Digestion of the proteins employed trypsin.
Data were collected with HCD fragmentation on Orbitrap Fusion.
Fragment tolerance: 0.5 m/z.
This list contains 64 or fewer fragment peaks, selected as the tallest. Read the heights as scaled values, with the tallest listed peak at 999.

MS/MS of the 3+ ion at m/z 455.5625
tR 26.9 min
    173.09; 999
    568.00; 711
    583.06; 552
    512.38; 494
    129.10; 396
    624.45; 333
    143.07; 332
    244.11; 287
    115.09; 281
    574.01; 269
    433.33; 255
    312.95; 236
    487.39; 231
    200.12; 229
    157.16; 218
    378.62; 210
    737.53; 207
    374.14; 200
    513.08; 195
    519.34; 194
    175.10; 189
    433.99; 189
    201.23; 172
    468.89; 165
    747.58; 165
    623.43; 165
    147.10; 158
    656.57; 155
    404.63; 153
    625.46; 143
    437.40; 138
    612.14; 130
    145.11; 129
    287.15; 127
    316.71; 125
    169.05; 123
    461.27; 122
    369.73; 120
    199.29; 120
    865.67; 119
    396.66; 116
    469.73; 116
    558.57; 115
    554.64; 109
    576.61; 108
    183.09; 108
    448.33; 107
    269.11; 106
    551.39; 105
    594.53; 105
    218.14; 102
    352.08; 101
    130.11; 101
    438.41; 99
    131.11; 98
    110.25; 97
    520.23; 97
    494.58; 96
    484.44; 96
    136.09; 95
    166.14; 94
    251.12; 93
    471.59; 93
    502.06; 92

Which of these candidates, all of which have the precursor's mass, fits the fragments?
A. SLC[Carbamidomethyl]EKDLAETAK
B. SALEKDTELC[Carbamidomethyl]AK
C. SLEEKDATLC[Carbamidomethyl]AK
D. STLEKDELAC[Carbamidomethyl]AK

The peptide is SLC[Carbamidomethyl]EKDLAETAK (A).

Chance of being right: 99%
Peak assignments:
173.09  a2
583.06  y10++
129.10  y1-H2O
519.34  y5
747.58  y7
147.10  y1
316.71  y6++
448.33  y4
218.14  y2